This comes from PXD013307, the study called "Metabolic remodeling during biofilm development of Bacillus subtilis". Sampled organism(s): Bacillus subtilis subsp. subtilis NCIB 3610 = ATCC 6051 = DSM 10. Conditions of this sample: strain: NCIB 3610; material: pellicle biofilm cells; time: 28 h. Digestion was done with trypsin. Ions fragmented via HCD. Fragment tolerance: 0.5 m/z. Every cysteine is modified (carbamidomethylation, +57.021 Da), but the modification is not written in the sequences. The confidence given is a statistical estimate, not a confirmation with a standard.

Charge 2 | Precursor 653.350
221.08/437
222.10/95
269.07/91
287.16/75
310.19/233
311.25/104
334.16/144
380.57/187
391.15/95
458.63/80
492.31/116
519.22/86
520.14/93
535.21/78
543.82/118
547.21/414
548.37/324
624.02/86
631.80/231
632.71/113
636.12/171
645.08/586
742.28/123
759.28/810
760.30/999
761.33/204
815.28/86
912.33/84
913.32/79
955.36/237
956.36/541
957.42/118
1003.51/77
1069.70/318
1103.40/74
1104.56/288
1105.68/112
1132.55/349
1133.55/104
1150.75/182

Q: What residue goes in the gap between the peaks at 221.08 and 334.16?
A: That is a gap of 113.08, so it matches leucine or isoleucine (L/I) (residue mass 113.08).

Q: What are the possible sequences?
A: GYLGRPGLTSER
ID confidence: confident

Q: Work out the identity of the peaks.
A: [(221.08, "b_2"), (287.16, "y_2-NH3"), (334.16, "b_3"), (380.57, "y_7 2+"), (391.15, "y_3 or b_4"), (492.31, "y_4"), (519.22, "a_5"), (547.21, "b_5"), (742.28, "y_7-NH3"), (759.28, "y_7"), (1103.40, "a_11")]

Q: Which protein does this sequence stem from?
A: Dimodular nonribosomal peptide synthase (dhbF, P45745), residues 1883 to 1894.